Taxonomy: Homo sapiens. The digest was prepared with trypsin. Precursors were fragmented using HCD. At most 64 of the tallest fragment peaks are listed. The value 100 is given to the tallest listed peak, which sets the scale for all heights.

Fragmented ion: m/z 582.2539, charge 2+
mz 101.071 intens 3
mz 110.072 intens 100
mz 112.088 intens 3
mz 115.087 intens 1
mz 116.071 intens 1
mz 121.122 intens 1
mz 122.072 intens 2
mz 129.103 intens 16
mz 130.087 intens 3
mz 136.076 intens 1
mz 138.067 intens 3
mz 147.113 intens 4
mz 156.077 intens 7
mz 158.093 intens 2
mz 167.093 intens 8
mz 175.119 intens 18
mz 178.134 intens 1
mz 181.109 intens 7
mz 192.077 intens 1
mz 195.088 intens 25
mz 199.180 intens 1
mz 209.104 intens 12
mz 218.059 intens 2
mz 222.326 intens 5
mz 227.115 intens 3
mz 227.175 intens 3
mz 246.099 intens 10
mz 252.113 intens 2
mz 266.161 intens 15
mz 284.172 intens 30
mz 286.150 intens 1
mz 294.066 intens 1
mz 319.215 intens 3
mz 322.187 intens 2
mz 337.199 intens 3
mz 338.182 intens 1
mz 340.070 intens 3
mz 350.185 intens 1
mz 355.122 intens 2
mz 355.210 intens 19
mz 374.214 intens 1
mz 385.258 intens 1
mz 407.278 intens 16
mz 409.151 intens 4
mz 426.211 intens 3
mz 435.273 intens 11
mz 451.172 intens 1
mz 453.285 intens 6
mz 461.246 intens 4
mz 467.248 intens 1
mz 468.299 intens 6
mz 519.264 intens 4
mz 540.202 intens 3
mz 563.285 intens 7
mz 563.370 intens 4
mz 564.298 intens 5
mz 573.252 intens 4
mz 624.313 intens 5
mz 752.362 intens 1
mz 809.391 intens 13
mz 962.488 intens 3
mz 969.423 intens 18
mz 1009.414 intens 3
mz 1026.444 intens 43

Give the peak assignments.
y(1) +R (175.119) | y(3) +AQ (374.214) | y(4) +S (461.246) | y(5) +Y (624.313) | y(6) +Q (752.362) | y(7) +G (809.391) | y(8) +C[Carbamidomethyl] (969.423) | y(9) +G (1026.444) | b(2) +HG (195.088) | b(3) +C[Carbamidomethyl] (355.122) | b(5) +GQ (540.202) | y(1)-NH3 (158.093) | y(2)-NH3 (286.150) | y(9)-NH3 (1009.414) | a(2) (167.093) | parent-H2O++ (573.252) | internal GC[Carbamidomethyl] (218.059) | imm. Q (101.071) | imm. H (110.072) | imm. R-NH3 (112.088) | imm. Y (136.076)

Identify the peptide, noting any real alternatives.
HGC[Carbamidomethyl]GQYSAQR
Confidence: 99%

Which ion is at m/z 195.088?
m/z 195.088 is identified as b(2), representing the first 2 residues (HG), charge 1+.

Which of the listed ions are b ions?
b2, b3 and b5.